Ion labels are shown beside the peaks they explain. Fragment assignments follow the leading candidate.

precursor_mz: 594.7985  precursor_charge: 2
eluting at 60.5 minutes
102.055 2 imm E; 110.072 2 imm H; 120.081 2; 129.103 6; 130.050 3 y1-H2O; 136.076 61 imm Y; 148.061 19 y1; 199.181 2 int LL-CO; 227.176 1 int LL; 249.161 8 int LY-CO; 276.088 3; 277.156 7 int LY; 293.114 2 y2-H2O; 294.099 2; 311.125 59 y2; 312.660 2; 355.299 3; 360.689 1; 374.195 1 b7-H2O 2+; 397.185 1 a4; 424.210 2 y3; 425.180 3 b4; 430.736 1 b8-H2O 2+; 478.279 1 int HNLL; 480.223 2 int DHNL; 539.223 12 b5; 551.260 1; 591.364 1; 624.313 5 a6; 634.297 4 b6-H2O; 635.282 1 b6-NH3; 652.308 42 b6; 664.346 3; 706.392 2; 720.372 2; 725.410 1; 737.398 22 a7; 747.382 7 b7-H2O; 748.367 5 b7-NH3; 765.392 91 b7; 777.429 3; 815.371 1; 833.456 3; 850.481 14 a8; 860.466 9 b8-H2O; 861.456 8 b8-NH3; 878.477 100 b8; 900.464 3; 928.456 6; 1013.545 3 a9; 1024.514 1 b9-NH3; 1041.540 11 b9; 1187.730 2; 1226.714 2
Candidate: TADHNLLLYE
Probability correct: 0.99
Monoisotopic mass: 1187.5823 Da | Explained intensity: 91% | Cleavages seen: 6 of 9 | Species: Homo sapiens | Order not shown by the fragments: T1-H4

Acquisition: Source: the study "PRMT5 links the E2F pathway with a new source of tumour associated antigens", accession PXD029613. The sample was prepared from Homo sapiens. Recorded for this sample: strain: HCT116; material: colon cancer cells. Enzyme: none (no digestion step). Source instrument: Orbitrap Fusion Lumos.